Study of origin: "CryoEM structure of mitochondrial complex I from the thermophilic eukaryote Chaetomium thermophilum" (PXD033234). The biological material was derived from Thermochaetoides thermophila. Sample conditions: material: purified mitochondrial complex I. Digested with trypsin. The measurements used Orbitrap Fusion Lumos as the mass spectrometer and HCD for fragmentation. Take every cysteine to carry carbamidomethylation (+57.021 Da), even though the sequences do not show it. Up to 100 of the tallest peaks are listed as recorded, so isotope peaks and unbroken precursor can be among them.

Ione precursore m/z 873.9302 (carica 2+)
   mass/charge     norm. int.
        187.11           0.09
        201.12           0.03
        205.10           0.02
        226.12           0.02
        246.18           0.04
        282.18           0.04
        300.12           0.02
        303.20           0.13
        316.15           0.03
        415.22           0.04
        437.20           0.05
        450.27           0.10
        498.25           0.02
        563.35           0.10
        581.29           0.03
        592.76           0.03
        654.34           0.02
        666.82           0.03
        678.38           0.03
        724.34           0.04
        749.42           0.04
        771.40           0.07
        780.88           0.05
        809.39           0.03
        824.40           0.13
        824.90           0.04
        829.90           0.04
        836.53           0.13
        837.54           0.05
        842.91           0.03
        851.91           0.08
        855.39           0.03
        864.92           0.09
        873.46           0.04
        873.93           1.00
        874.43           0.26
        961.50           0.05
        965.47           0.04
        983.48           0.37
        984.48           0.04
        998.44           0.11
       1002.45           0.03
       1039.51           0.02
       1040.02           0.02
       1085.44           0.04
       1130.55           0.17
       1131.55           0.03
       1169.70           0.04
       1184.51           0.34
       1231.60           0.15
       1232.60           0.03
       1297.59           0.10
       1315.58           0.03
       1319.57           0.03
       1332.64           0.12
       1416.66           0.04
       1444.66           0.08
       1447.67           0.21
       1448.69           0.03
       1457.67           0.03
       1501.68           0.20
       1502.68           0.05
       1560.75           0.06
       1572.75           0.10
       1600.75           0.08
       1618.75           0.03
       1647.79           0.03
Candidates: {"VSIDTTFPDADIFGVK and a sodium ion in place of a proton (+21.982 Da), position not fixed by the fragments": "90%"}
Taxon: Chaetomium thermophilum | Observed mass: 1745.846 Da
Peak labels:
y2 246.18
y3 303.20
y4 450.27
y5 563.35
y6 678.38
y7 749.42
y9 983.48
y10 1130.55
y11 1231.60
y12 1332.64
y12^2 666.82
y13 1447.67
y13^2 724.34
y14 1560.75
y14^2 780.88
y15 1647.79
y15^2 824.40
b2 187.11
b4 415.22
b9 998.44
b11 1184.51
b12 1297.59
b13 1444.66
b14 1501.68
b15 1600.75
y9-H2O 965.47
b3-H2O 282.18
b5-H2O 498.25
a13 1416.66
a15 1572.75
precursor-H2O^2 864.92
precursor^2 873.93
SI internal 201.12
FG internal 205.10
SID internal 316.15
y15^2 13C 824.90
precursor^2 13C 874.43
y9 13C 984.48
y10 13C 1131.55
y11 13C 1232.60
b14 13C 1502.68